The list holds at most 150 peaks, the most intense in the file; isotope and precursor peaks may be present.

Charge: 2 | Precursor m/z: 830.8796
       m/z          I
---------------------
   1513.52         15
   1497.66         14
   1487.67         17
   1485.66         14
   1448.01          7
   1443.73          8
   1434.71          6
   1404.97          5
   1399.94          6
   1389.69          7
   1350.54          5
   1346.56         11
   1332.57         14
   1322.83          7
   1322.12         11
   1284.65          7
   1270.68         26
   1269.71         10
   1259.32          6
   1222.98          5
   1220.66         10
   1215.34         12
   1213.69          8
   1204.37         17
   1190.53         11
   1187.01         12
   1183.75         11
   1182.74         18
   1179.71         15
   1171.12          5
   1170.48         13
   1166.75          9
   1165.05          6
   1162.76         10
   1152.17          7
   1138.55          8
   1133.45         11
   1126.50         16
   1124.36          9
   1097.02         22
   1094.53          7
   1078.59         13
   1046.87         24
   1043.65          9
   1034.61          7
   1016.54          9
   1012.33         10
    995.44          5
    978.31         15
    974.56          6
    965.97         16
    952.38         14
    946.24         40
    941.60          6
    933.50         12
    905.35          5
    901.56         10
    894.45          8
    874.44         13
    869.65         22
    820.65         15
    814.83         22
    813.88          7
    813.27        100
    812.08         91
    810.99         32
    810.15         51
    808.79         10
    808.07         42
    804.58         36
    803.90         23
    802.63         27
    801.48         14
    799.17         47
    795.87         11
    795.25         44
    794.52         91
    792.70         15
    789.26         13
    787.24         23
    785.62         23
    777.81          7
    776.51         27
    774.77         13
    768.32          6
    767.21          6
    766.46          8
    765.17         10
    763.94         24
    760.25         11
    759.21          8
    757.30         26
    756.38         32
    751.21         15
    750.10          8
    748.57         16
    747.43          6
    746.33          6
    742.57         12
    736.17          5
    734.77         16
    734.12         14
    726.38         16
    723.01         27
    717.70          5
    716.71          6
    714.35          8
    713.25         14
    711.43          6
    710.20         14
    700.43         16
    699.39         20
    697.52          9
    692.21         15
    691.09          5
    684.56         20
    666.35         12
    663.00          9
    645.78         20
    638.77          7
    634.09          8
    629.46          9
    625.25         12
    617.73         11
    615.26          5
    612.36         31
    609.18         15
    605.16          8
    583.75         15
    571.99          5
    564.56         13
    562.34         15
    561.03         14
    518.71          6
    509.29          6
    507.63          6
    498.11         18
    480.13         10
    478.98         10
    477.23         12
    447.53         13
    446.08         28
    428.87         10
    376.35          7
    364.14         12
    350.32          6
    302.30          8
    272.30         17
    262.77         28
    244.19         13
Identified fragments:
364.14 a3
446.08 y4
478.98 b4
609.18 y5
691.09 b6
756.38 y6
905.35 b8
1215.34 b10
1513.52 y13
Hits:
- FDESPDTIFYSSPR (confidence 90%)
Mods: none; Elemental formula: C75H105N17O26; Theoretical neutral mass: 1659.7417 Da; Matched intensity: 6%; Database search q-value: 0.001; Species: Ceratopteris richardii; Residues the ladder does not order: D2-S4, P5-D6, T7-I8, S11-R14

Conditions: The sample is from Ceratopteris richardii. Sample conditions: run type: fraction series; material: frond extract; extract: native extract, size exclusion chromatography. Digestion: trypsin. The instrument used was Orbitrap Fusion. Expect fragment mass errors of up to 0.5 m/z.